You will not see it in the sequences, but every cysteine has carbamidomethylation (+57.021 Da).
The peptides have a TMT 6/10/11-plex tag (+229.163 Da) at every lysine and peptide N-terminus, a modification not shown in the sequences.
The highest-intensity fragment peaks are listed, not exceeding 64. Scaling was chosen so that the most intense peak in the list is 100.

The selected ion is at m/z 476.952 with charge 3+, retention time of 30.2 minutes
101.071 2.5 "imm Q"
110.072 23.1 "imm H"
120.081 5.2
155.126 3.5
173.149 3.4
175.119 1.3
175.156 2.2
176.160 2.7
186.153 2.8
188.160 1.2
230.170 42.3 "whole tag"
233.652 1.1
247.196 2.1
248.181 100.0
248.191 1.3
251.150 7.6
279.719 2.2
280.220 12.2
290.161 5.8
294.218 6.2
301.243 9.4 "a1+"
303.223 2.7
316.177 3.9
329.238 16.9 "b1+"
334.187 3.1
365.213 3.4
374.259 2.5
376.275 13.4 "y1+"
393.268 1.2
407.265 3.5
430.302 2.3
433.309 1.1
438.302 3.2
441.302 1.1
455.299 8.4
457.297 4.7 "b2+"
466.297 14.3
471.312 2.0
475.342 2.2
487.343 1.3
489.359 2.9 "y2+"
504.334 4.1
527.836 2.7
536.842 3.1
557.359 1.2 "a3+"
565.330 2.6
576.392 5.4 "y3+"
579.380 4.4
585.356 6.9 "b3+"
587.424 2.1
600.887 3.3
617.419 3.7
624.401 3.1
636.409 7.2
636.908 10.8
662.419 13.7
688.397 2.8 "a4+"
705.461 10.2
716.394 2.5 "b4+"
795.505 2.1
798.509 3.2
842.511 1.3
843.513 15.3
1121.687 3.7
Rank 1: VQQMHSLK (confidence 0.99)
Calculated mass: 1427.8324 Da | Intensity explained: 30% | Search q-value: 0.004 | From protein: UBX domain-containing protein 4 (Ubxn4, Q5HZY0) | Protein positions: 109-116

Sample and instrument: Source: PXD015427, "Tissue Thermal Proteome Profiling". Sample organism: Rattus norvegicus. The digesting enzyme was trypsin. MS instrument: Q Exactive | fragmentation: HCD.